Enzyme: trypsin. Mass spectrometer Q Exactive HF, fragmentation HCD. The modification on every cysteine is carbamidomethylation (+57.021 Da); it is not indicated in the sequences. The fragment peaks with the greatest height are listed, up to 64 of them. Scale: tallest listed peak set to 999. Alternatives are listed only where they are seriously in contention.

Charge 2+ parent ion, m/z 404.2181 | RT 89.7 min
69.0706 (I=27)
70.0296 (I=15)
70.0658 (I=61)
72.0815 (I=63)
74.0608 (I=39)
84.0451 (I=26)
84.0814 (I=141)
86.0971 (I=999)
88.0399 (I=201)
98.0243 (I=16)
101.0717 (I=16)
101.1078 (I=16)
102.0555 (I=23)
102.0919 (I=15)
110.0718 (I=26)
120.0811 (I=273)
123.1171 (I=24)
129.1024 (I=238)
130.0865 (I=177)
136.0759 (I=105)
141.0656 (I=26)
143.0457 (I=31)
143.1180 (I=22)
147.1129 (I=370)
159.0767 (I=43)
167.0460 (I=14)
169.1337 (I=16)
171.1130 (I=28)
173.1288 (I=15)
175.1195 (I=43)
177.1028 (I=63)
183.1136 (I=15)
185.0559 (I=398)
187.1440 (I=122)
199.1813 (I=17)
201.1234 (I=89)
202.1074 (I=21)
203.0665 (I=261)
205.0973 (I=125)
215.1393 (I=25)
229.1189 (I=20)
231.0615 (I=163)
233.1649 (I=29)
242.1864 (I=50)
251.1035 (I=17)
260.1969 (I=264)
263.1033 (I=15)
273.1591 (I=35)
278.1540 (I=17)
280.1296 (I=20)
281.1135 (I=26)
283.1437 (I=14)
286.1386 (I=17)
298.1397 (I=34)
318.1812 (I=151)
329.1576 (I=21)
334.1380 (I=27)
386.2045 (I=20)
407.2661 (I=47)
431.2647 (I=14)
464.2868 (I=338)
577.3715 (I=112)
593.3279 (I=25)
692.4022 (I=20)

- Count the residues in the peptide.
  7 residues long.

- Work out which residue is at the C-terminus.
  K, that is, lysine.

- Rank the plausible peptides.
  DDIGFLK (confidence 99%)

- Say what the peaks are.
  imm. L/I (86.0971) | y1 (147.1129) | y4 (464.2868) | imm. F (120.0811) | y2 (260.1969) | a2 (203.0665) | y1-H2O (129.1024) | a1 (88.0399) | y1-NH3 (130.0865) | b2 (231.0615) | internal IGF (318.1812) | imm. K-NH3 (84.0814) | internal GF (205.0973) | y5 (577.3715) | internal DI-CO (201.1234) | internal GF-CO (177.1028) | y2-H2O (242.1864) | y3 (407.2661) | internal IG (171.1130) | internal IG-CO (143.1180) | internal DI (229.1189) | y6 (692.4022) | internal DIG (286.1386) | imm. K (101.1078) | internal IGFL (431.2647)

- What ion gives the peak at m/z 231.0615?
  m/z 231.0615 is due to b2, that is, the first 2 residues (DD), charge 1+.

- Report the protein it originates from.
  Prolyl carboxy peptidase like protein 5 (pcp-5, P34676, Caenorhabditis elegans), residues 266 to 272.

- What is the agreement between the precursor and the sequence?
  We calculate m/z 404.2160, so the error is +5.2 ppm.

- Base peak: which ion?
  Ion: imm. L/I. m/z: 86.0971. Corresponds to the immonium ion of leucine or isoleucine.